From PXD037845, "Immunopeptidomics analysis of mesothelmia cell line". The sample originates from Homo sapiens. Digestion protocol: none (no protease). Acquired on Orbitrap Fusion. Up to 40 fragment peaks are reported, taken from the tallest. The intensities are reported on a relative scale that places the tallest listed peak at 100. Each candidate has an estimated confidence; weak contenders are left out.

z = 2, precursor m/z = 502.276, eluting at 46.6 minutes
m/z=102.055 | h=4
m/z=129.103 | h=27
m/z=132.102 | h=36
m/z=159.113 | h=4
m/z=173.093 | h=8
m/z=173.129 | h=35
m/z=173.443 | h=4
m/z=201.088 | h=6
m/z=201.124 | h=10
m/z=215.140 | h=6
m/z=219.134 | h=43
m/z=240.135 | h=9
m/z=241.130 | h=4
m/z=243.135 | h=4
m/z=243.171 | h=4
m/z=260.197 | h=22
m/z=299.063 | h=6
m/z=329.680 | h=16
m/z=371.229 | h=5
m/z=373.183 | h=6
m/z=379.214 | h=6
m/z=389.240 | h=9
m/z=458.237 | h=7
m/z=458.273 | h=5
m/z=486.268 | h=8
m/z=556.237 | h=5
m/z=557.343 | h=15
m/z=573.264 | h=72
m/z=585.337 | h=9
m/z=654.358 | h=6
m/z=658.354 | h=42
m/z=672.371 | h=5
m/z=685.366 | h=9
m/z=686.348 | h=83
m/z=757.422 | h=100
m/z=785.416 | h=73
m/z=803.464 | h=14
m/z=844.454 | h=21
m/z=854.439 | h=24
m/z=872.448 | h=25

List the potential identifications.
  AETRDLVSI: almost certain, 99%

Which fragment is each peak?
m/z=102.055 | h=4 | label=Imm-E
m/z=129.103 | h=27 | label=?
m/z=132.102 | h=36 | label=y1
m/z=159.113 | h=4 | label=?
m/z=173.093 | h=8 | label=a2
m/z=173.129 | h=35 | label=?
m/z=173.443 | h=4 | label=?
m/z=201.088 | h=6 | label=b2
m/z=201.124 | h=10 | label=y2-H2O
m/z=215.140 | h=6 | label=?
m/z=219.134 | h=43 | label=y2
m/z=240.135 | h=9 | label=?
m/z=241.130 | h=4 | label=?
m/z=243.135 | h=4 | label=?
m/z=243.171 | h=4 | label=?
m/z=260.197 | h=22 | label=?
m/z=299.063 | h=6 | label=?
m/z=329.680 | h=16 | label=?
m/z=371.229 | h=5 | label=?
m/z=373.183 | h=6 | label=int(TRD)
m/z=379.214 | h=6 | label=?
m/z=389.240 | h=9 | label=?
m/z=458.237 | h=7 | label=b4
m/z=458.273 | h=5 | label=?
m/z=486.268 | h=8 | label=int(TRDL)
m/z=556.237 | h=5 | label=b5-NH3
m/z=557.343 | h=15 | label=?
m/z=573.264 | h=72 | label=b5
m/z=585.337 | h=9 | label=?
m/z=654.358 | h=6 | label=?
m/z=658.354 | h=42 | label=a6
m/z=672.371 | h=5 | label=?
m/z=685.366 | h=9 | label=?
m/z=686.348 | h=83 | label=b6
m/z=757.422 | h=100 | label=a7
m/z=785.416 | h=73 | label=b7
m/z=803.464 | h=14 | label=y7
m/z=844.454 | h=21 | label=a8
m/z=854.439 | h=24 | label=b8-H2O
m/z=872.448 | h=25 | label=b8

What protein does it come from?
Echinoderm microtubule-associated protein-like 4 (EML4, Q9HC35), residues 662 to 670.

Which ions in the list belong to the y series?
y1, y2 and y7.